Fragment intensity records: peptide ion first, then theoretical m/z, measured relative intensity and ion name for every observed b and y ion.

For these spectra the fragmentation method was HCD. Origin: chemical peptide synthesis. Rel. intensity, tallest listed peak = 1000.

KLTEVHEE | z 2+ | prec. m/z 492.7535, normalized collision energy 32
mz[148.060] = 73 y(1)
mz[242.186] = 162 b(2)
mz[354.706] = 235 b(6)++
mz[414.162] = 926 y(3)
mz[419.227] = 176 b(7)++
mz[513.230] = 279 y(4)
mz[571.345] = 147 b(5)
mz[642.273] = 118 y(5)
mz[708.404] = 221 b(6)
mz[743.321] = 1000 y(6)
mz[856.405] = 691 y(7)

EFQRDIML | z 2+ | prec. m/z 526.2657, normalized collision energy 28
mz[132.102] = 600 y(1)
mz[263.142] = 340 y(2)
mz[676.305] = 200 b(5)
mz[775.413] = 300 y(6)
mz[789.389] = 1000 b(6)
mz[920.429] = 520 b(7)

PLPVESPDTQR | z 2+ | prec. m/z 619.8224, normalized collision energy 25
mz[211.144] = 140 b(2)
mz[404.225] = 20 y(3)
mz[407.265] = 10 b(4)
mz[514.754] = 1000 y(9)++
mz[536.308] = 20 b(5)
mz[571.296] = 50 y(10)++
mz[616.305] = 40 y(5)
mz[703.337] = 60 y(6)
mz[832.380] = 100 y(7)
mz[931.448] = 30 y(8)
mz[1028.501] = 290 y(9)

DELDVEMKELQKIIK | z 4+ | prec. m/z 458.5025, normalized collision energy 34
mz[147.113] = 706 y(1)
mz[245.077] = 1000 b(2)
mz[260.197] = 456 y(2)
mz[358.161] = 74 b(3)
mz[371.763] = 59 y(6)++
mz[373.281] = 177 y(3)
mz[377.570] = 147 y(9)+++
mz[420.585] = 44 y(10)+++
mz[436.284] = 44 y(7)++
mz[453.607] = 221 y(11)+++
mz[473.188] = 59 b(4)
mz[491.950] = 368 y(12)+++
mz[500.332] = 279 y(8)++
mz[501.376] = 177 y(4)
mz[529.644] = 147 y(13)+++
mz[565.852] = 603 y(9)++
mz[629.434] = 132 y(5)
mz[630.373] = 897 y(10)++
mz[679.907] = 618 y(11)++
mz[737.421] = 897 y(12)++
mz[742.519] = 147 y(6)
mz[871.561] = 191 y(7)
mz[999.656] = 88 y(8)
mz[1130.697] = 44 y(9)

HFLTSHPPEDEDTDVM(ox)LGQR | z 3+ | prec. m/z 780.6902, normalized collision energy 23
mz[175.119] = 20 y(1)
mz[285.135] = 300 b(2)
mz[360.199] = 50 y(3)
mz[398.219] = 50 b(3)
mz[410.709] = 10 b(7)++
mz[523.756] = 50 b(9)++
mz[581.270] = 150 b(10)++
mz[620.318] = 50 y(5)
mz[645.791] = 70 b(11)++
mz[703.305] = 130 b(12)++
mz[719.387] = 110 y(6)
mz[723.357] = 370 b(6)
mz[753.828] = 50 b(13)++
mz[760.830] = 20 y(13)++
mz[809.357] = 1000 y(14)++
mz[811.342] = 130 b(14)++
mz[834.414] = 30 y(7)
mz[860.876] = 50 b(15)++
mz[921.402] = 30 y(16)++
mz[935.461] = 90 y(8)
mz[971.926] = 100 y(17)++
mz[1019.447] = 30 b(18)++
mz[1028.468] = 490 y(18)++
mz[1102.002] = 280 y(19)++
mz[1179.531] = 60 y(10)

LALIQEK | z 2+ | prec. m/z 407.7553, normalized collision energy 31
mz[147.113] = 140 y(1)
mz[185.128] = 810 b(2)
mz[259.153] = 20 y(4)++
mz[276.155] = 390 y(2)
mz[298.213] = 140 b(3)
mz[315.695] = 30 y(5)++
mz[404.214] = 520 y(3)
mz[517.298] = 690 y(4)
mz[630.382] = 1000 y(5)
mz[701.419] = 830 y(6)

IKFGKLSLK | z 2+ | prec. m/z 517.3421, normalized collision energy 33
mz[147.113] = 420 y(1)
mz[242.186] = 170 b(2)
mz[260.197] = 80 y(2)
mz[347.229] = 120 y(3)
mz[389.255] = 60 b(3)
mz[396.753] = 60 y(7)++
mz[446.276] = 60 b(4)
mz[460.313] = 50 y(4)
mz[460.800] = 370 y(8)++
mz[645.429] = 250 y(6)
mz[774.487] = 120 b(7)
mz[792.498] = 1000 y(7)
mz[920.593] = 100 y(8)

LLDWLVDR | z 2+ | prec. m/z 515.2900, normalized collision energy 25
mz[175.119] = 30 y(1)
mz[227.175] = 310 b(2)
mz[290.146] = 50 y(2)
mz[342.202] = 170 b(3)
mz[344.692] = 20 y(5)++
mz[389.214] = 170 y(3)
mz[402.206] = 20 y(6)++
mz[458.748] = 20 y(7)++
mz[502.298] = 230 y(4)
mz[528.282] = 60 b(4)
mz[641.366] = 30 b(5)
mz[688.378] = 260 y(5)
mz[803.405] = 1000 y(6)
mz[916.489] = 110 y(7)

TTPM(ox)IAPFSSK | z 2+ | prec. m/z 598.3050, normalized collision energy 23
mz[203.103] = 40 b(2)
mz[497.257] = 1000 y(9)++
mz[547.781] = 10 y(10)++
mz[565.298] = 20 y(5)
mz[636.335] = 20 y(6)
mz[749.419] = 20 y(7)
mz[993.507] = 70 y(9)

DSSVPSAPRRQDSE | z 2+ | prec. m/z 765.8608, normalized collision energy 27
mz[571.781] = 56 y(10)++
mz[591.305] = 56 b(11)++
mz[648.818] = 500 b(12)++
mz[708.347] = 1000 y(13)++

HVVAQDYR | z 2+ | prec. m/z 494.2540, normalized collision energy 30
mz[175.119] = 80 y(1)
mz[237.135] = 620 b(2)
mz[336.203] = 100 b(3)
mz[338.182] = 700 y(2)
mz[407.240] = 40 b(4)
mz[535.299] = 20 b(5)
mz[581.268] = 30 y(4)
mz[650.326] = 190 b(6)
mz[652.305] = 180 y(5)
mz[751.373] = 1000 y(6)
mz[850.442] = 310 y(7)